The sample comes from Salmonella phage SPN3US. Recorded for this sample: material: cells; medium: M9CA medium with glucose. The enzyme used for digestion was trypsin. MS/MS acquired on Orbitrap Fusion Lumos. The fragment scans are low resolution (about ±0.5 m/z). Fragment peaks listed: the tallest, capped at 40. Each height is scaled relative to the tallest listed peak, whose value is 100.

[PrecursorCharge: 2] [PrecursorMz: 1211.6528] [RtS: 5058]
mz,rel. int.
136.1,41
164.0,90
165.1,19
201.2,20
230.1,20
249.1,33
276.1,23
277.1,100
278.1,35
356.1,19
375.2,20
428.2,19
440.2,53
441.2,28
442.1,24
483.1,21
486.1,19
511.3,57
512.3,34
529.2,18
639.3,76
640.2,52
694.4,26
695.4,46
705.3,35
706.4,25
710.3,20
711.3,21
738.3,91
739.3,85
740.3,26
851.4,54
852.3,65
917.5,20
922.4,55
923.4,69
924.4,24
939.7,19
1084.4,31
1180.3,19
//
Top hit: [Delta:H(2)C(2)]-HIYAQVIAPNGSEVLVAASTVEK (confidence 0.90)
PTMs: an acetaldehyde adduct on the N-terminus
Theoretical neutral mass: 2421.2904 Da
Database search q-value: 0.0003
Observed mass: 2421.291 Da
Assignments:
- 164.0: b1
- 249.1: a2
- 276.1: y2
- 277.1: b2
- 375.2: y3
- 440.2: b3
- 511.3: b4
- 639.3: b5
- 705.3: y7
- 710.3: a6
- 738.3: b6
- 851.4: b7
- 917.5: y9
- 922.4: b8